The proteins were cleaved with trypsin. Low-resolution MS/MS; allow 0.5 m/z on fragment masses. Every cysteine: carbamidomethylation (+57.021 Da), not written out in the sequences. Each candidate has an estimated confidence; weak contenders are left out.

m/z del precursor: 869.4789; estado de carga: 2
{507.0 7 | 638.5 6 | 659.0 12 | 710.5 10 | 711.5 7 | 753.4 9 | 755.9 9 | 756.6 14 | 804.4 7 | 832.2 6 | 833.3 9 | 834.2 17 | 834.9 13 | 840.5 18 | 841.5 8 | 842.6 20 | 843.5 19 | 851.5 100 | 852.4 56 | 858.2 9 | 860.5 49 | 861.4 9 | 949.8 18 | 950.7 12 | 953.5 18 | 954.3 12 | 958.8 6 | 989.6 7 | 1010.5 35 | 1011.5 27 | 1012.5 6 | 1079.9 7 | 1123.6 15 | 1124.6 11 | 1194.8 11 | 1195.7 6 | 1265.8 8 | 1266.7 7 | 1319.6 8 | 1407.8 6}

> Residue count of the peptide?
Peptide length = 19 residues.

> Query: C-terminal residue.
Lysine (K)

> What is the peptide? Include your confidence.
AAATSAAALGLSDVAHALK, 99%

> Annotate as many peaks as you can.
638.5 [y6+] | 753.4 [y7+] | 834.2 [y18++] | 840.5 [y8+] | 841.5 [y8+ M+1] | 860.5 [parent-H2O++] | 953.5 [y9+] | 954.3 [y9+ M+1] | 1010.5 [y10+] | 1011.5 [y10+ M+1] | 1123.6 [y11+] | 1124.6 [y11+ M+1] | 1194.8 [y12+] | 1195.7 [y12+ M+1] | 1265.8 [y13+] | 1266.7 [y13+ M+1] | 1407.8 [b16+]